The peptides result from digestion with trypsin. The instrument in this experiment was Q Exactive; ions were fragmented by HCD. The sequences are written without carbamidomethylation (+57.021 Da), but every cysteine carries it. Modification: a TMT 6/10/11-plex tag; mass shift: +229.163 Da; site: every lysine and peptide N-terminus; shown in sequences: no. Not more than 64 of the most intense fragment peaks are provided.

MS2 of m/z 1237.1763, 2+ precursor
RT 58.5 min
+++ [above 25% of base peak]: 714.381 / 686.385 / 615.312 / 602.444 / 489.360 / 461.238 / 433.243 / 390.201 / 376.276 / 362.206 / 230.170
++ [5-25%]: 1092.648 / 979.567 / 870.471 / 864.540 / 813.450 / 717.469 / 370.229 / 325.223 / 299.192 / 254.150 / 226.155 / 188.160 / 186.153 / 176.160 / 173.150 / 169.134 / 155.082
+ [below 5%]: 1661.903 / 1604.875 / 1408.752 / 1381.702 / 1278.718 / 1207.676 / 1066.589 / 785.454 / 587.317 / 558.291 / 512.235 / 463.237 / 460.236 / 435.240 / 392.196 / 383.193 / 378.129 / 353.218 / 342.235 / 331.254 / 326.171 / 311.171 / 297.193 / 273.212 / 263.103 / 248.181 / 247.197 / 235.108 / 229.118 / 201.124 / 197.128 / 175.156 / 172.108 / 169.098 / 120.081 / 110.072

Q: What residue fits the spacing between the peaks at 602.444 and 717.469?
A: Subtraction gives 115.025, which matches the residue mass of aspartate (D) (115.027).

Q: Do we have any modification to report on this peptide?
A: No reportable modification.

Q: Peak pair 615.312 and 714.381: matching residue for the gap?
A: A residue mass of 99.068, that of valine (V), matches the observed gap of 99.069.

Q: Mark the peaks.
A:
120.081 → immonium F
155.082 → int(PG)
169.098 → int(AP)
169.134 → int(PV-CO)
197.128 → int(PV)
201.124 → int(VE-CO)
229.118 → int(VE)
230.170 → whole tag
235.108 → int(DF-CO)
254.150 → int(PGV)
263.103 → int(DF)
326.171 → int(PVE)
353.218 → int(PGVV)
362.206 → a(1)
376.276 → y(1)
378.129 → int(DFD)
383.193 → int(GPVE)
390.201 → b(1)
433.243 → a(2)
461.238 → b(2)
489.360 → y(2)
512.235 → int(PVEAD)
558.291 → b(3)
587.317 → a(4)
602.444 → y(3)
615.312 → b(4)
686.385 → a(5)
714.381 → b(5)
717.469 → y(4)
785.454 → a(6)
813.450 → b(6)
864.540 → y(5)
870.471 → b(7)
979.567 → y(6)
1066.589 → b(9)
1092.648 → y(7)
1207.676 → y(8)
1278.718 → y(9)
1381.702 → b(12)

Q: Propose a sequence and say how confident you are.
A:
#1 CAPGVVGPVEADIDFDIIK | 99%

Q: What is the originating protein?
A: Filamin-C (Flnc, Q8VHX6), residues 806 to 824.

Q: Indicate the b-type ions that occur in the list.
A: b1, b2, b3, b4, b5, b6, b7, b9 and b12.

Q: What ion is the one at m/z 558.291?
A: Ion: b(3). m/z: 558.291. Corresponds to the first 3 residues (CAP), charge 1+.

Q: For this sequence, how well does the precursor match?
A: The computed m/z is 1237.1743; the error is therefore +1.6 ppm.